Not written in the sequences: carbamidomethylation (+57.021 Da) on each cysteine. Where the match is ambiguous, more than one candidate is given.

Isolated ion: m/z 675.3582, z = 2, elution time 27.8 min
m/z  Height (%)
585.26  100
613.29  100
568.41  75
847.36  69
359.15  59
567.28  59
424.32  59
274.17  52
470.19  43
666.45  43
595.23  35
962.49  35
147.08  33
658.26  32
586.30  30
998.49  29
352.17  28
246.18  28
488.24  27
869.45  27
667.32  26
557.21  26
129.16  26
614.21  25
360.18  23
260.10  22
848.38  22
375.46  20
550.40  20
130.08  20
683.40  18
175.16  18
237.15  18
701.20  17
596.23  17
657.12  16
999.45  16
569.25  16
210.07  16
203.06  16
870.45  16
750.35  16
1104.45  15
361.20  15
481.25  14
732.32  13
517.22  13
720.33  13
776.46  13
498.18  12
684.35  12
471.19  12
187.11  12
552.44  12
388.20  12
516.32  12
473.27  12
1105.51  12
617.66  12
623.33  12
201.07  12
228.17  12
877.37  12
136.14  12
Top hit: NELLDFTASLAR (prob. 60%)
Peak identities: 175.16 y1+, 228.17 y2-H2O+, 246.18 y2+, 359.15 y3+, 470.19 b4+, 471.19 b4+ M+1, 517.22 y5+, 557.21 a5+, 567.28 b5-H2O+, 585.26 b5+, 586.30 b5+ M+1, 666.45 precursor-H2O++, 732.32 b6+, 1104.45 b10+, 1105.51 b10+ M+1

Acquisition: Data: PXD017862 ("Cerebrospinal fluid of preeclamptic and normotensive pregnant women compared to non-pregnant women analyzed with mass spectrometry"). The sample originates from Homo sapiens. Conditions of this sample: material: cerebrospinal fluid. The digest was prepared with trypsin. These spectra were measured on Orbitrap Fusion Lumos. Fragment masses are of low resolution, good to about 0.5 m/z.